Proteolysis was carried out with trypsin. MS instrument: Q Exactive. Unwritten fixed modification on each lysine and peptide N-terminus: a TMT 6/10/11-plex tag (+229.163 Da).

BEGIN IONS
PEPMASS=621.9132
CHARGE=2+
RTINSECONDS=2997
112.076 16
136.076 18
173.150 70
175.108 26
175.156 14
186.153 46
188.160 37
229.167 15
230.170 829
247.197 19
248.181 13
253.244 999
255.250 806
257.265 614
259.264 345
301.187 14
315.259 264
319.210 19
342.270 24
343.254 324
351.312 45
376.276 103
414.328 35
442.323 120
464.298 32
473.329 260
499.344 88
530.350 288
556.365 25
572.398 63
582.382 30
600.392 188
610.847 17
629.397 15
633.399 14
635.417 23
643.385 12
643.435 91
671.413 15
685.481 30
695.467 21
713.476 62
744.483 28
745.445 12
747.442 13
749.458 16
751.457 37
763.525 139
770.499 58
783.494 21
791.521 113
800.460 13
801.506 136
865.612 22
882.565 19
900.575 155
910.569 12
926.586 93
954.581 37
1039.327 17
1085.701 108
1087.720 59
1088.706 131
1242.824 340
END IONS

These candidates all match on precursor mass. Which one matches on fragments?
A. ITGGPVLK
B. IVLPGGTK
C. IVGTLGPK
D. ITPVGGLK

C, that is, IVGTLGPK.

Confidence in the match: almost certain
Annotated peaks:
whole tag 230.170
a1 315.259
b1 343.254
y1 376.276
a2 414.328
b2 442.323
y2 473.329
b3 499.344
y3 530.350
a4 572.398
b4-18 582.382
b4 600.392
y4 643.435
a5 685.481
b5-18 695.467
b5 713.476
y5 744.483
b6 770.499
y6-18 783.494
y6 801.506
y7-18 882.565
y7 900.575
precursor 1242.824